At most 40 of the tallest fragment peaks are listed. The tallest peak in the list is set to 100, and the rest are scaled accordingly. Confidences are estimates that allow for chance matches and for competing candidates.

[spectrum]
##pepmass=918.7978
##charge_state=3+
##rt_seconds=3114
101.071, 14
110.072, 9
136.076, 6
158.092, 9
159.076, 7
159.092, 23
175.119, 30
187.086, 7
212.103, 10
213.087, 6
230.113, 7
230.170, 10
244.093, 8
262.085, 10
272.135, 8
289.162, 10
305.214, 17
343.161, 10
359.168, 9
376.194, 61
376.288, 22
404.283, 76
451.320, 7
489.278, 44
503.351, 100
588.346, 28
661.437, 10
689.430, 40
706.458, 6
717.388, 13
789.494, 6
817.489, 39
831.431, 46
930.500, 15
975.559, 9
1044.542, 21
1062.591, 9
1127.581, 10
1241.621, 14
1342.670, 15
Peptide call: (+304.21)-VVWQTGSGTQTNM(+15.99)NVNEVISNR
Reliability: 99%
Competing matches: none
Modifications: a TMTpro tag on the N-terminus and oxidation on M13
Mass error: -0.4 ppm
Matched intensity: 94%
Cleavages seen: 15 of 21
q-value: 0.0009
Protein match: Fumarate hydratase, mitochondrial (FH, P07954)
Species: Homo sapiens
Observed mass: 2753.372 Da
Termini: one end was not made by the enzyme
Residues the ladder does not order: T5-G6, G8-M13
Labelled peaks:
101.07  Q immonium
158.09  y_1-NH3+
159.08  internal TG
159.09  W immonium
175.12  y_1+
212.10  internal QT-H2O
230.11  internal QT
244.09  internal NE
262.09  internal NM(+15.99)
272.14  y_2-NH3+
289.16  y_2+
305.21  tag ion
343.16  internal VNE
359.17  y_3-NH3+
376.19  y_3+
376.29  a_1+
404.28  b_1+
489.28  y_4+
503.35  b_2+
588.35  y_5+
661.44  a_3+
689.43  b_3+
717.39  y_6+
789.49  a_4+
817.49  b_4+
831.43  y_7+
930.50  y_8+
975.56  b_6+
1044.54  y_9+
1062.59  b_7+
1127.58  y_10-CH4SO+
1241.62  y_11-CH4SO+
1342.67  y_12-CH4SO+

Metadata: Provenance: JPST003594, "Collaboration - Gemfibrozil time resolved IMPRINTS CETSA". The analysed material came from Homo sapiens. Time-resolved IMPRINTS-CETSA (thermal shift proteomics) study of PC3 prostate cancer cells treated with 1 mM gemfibrozil, to find proteins whose thermal stability changes over time after treatment. DMSO control and four treatment times (30 min, 2 h, 6 h, 12 h) in three biological replicates were TMT16-multiplexed per heating temperature and fractionated before LC-MS. Sample details: strain: PC3; fraction: 12. The digestion used trypsin. The instrument in this experiment was Q Exactive; ions were fragmented by HCD.